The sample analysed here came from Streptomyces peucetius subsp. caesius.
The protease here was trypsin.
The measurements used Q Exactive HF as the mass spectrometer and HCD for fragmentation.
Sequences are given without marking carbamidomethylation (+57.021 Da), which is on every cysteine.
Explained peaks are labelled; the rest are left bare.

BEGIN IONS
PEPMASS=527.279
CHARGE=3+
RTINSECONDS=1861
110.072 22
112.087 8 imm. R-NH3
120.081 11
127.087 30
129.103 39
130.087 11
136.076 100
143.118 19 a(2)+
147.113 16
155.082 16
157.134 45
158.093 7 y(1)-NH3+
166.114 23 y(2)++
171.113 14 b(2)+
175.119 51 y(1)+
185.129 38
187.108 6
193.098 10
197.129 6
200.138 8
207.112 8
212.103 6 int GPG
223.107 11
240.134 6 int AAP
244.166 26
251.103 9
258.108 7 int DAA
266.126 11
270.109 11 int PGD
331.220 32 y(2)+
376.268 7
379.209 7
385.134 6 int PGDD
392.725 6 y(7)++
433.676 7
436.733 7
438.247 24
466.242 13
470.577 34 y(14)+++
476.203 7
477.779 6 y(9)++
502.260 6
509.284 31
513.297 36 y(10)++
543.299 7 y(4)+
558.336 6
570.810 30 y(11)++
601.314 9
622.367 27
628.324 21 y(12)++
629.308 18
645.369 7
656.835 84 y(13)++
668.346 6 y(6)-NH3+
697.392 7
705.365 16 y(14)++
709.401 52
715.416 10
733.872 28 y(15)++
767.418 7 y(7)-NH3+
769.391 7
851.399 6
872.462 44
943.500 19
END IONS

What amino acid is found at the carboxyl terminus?
Arginine, i.e. R.

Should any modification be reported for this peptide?
Negative.

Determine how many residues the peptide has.
Its length is 16 residues.

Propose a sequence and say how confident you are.
LGPGDDAAVVAAPDRR
Confidence in the match: confident